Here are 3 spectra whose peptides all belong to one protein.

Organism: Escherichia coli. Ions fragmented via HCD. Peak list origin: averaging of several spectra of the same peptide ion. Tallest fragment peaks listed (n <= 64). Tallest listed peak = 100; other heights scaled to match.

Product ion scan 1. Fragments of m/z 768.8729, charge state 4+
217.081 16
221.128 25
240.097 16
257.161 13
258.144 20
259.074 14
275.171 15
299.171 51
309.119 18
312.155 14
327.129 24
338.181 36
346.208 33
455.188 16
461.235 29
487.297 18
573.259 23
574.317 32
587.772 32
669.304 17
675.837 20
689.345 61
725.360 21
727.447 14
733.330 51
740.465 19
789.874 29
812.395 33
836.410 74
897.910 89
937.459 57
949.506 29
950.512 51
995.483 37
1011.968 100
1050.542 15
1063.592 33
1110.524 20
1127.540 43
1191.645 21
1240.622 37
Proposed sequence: YRHDYRAPDYQITDIDLTFDLDAQK
Posterior probability: 0.99
Annotated peaks: b16 2+ 1011.968 | b14 2+ 897.910 | y7 836.410 | y6 689.345 | y8 937.459 | b11 2+ 733.330 | y3 346.208 | y5 574.317 | b9 2+ 587.772 | y4 461.235 | b12 2+ 789.874 | b18-NH3 2+ 1110.524 | y2-NH3 258.144 | b10 2+ 669.304 | internal-TD 217.081 | y2 275.171 | y9 1050.542 | y2-H2O 257.161

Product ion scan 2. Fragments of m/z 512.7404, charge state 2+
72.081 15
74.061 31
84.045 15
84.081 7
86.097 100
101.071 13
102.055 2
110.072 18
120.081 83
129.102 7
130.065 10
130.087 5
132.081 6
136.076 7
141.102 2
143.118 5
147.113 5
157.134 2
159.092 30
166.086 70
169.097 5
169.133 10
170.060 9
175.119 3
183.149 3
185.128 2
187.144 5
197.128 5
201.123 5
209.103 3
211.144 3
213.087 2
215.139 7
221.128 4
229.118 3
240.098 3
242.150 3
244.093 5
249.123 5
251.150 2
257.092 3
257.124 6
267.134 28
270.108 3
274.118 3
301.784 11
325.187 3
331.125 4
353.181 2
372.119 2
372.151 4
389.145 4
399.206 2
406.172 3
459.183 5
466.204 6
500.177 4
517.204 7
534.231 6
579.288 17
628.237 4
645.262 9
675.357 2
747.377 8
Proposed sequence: WSDQQLTF
Posterior probability: 0.99
Annotated peaks: imm L/I 86.097 | imm F 120.081 | y1 166.086 | imm T 74.061 | imm W 159.092 | y2 267.134 | imm Q-NH3 84.045 | imm Q 101.071 | b5 645.262 | b4 517.204 | internal-LT 215.139 | internal-QQ 257.124 | y2-H2O 249.123 | internal-LT-CO 187.144 | internal-SDQQ 459.183 | internal-DQ 244.093 | internal-LT-H2O 197.128 | internal-DQQ 372.151 | internal-SDQ 331.125 | b5-NH3 628.237 | b3 389.145 | b4-NH3 500.177 | b2 274.118 | internal-QL 242.150

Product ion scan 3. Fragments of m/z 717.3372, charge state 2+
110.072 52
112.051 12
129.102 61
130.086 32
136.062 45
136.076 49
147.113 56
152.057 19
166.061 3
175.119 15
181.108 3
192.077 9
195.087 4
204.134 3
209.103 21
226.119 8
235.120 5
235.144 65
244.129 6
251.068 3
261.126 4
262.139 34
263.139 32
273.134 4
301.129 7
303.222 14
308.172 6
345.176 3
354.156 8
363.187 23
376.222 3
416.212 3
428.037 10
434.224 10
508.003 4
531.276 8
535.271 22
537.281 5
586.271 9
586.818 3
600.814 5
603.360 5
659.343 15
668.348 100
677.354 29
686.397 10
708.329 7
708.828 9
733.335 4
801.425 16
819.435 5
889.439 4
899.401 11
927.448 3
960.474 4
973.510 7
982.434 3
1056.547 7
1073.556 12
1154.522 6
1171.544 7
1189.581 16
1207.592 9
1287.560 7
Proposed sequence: YVLART(+79.97)DTATDK
Posterior probability: 0.99
Annotated peaks: precursor-H3PO4 2+ 668.348 | a2 235.144 | y1-H2O 129.102 | y1 147.113 | imm Y 136.076 | y2 262.139 | y1-NH3 130.086 | b2 263.139 | y3 363.187 | y5 535.271 | b11-H3PO4 1189.581 | b7-H3PO4 801.425 | y10-H3PO4 1073.556 | b7 899.401 | b6-H3PO4 686.397 | y4 434.224 | y10 2+ 586.271 | precursor-NH3 2+ 708.828 | b9-H3PO4 973.510 | precursor-H2O 2+ 708.329 | b11 1287.560 | y10 1171.544 | y2-H2O 244.129 | b10-H2O 1154.522 | y10-H3PO4 2+ 537.281 | b5 603.360 | y7-H3PO4 733.335 | y9-H3PO4 960.474 | y8-H3PO4 889.439 | b8-H2O 982.434 | b3 376.222 | y11-H3PO4 2+ 586.818 | y3-H2O 345.176 | y4-H2O 416.212

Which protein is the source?
Aminopeptidase N (pepN, P04825).

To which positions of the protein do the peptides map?
YRHDYRAPDYQITDIDLTFDLDAQK (9-33), YVLARTDTATDK (275-286), WSDQQLTF (546-553).

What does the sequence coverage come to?
45 out of 870 residues (5%).